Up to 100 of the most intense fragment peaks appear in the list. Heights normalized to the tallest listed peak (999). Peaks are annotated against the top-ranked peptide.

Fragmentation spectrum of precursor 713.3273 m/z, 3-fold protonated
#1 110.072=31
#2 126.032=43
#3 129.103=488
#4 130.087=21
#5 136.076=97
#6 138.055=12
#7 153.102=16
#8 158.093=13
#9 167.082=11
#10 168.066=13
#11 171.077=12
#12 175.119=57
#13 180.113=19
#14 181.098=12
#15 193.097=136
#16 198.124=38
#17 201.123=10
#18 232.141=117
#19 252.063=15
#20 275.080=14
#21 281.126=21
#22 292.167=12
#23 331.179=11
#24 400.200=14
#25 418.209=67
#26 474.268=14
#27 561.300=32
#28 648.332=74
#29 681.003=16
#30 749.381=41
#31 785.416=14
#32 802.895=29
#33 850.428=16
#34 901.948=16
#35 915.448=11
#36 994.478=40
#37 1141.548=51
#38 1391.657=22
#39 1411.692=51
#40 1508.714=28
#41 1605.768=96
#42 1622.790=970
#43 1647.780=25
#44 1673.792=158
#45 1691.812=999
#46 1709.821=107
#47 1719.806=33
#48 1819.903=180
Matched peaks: [(175.119, "y1"), (232.141, "y2"), (181.098, "y3++"), (474.268, "y4"), (561.300, "y5"), (648.332, "y6"), (749.381, "y7"), (850.428, "y8"), (994.478, "y10"), (1141.548, "y11"), (1411.692, "y13"), (1622.790, "y15"), (158.093, "y1-NH3"), (1508.714, "y14-NH3"), (1605.768, "y15-NH3"), (802.895, "y15-H2O++"), (1691.812, "y16-H3PO4"), (1819.903, "y17-H3PO4"), (331.179, "b3-H2O"), (418.209, "b4-H3PO4"), (193.097, "a2"), (201.123, "int(SL)"), (292.167, "int(YK)"), (136.076, "immonium Y")]
Assignment: GYKS[Phospho]PNNRFGSTTSSLEGR (confident)
Modifications: phosphorylation on S4 | Chemical formula: C86H137N28O34P | Precursor error: +0.5 ppm | From protein: HTH La-type RNA-binding domain-containing protein (A0A913XTX8) | Protein positions: 200-218 | Organism: Exaiptasia diaphana

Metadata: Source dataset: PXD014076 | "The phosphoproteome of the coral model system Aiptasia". The sample material stems from Exaiptasia diaphana. The sample: material: whole anemones; extract: TiO2 phosphopeptide enrichment after high pH fractionation. The digesting enzyme was trypsin. Fragments with a clear isotope pattern were recalculated as singly charged ions.